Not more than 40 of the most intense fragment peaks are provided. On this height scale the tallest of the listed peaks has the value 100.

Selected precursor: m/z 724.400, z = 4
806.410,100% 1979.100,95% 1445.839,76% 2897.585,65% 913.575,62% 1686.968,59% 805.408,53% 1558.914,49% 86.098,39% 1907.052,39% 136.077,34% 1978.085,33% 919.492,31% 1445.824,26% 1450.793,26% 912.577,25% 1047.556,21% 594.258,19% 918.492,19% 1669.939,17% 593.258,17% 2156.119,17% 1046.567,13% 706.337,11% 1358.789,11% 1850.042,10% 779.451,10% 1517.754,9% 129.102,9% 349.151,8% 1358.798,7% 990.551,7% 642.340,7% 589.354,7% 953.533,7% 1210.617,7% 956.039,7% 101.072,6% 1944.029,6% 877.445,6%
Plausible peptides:
- VLKDEGYIAGYQISSETKPLLSIELK 90%
Modifications: none
Monoisotopic mass: 2893.5688 Da
Organism: Pseudomonas fluorescens
Residues the ladder does not order: V1-G6, Y11-Q12, I13-E16, T17-K18, P19-L21, S22-K26
Fragment matches:
86.098  immonium L/I
101.072  immonium Q
129.102  y1-H2O
136.077  immonium Y
349.151  internal-GYQ
589.354  y5
642.340  b6
779.451  y14++
805.408  b7
877.445  b16++
912.577  y8
918.492  b8
953.533  y17++
1046.567  b10

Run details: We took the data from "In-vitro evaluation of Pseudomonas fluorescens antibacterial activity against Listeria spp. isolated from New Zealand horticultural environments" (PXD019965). The biological source of the sample is Pseudomonas fluorescens. Pseudomonas fluorescens isolates from an apple packhouse that inhibit Listeria on solid media were profiled by whole-cell lysate proteomics to compare secretion system proteins, especially the type VI secretion system, among strains. Four strains were analysed. Cultures grown 24 h in BHI broth, pelleted; whole-cell lysates urea-denatured, cysteines alkylated with iodoacetamide, trypsin digested; nanoLC-MS/MS on TripleTOF 6600 with information-dependent acquisition, ProteinPilot search against UniProt P. fluorescens. Sample details: material: cells; medium: BHI broth; time: 24 h growth; extract: whole-cell lysate, tryptic digest. Digest: trypsin. Run on TripleTOF 6600.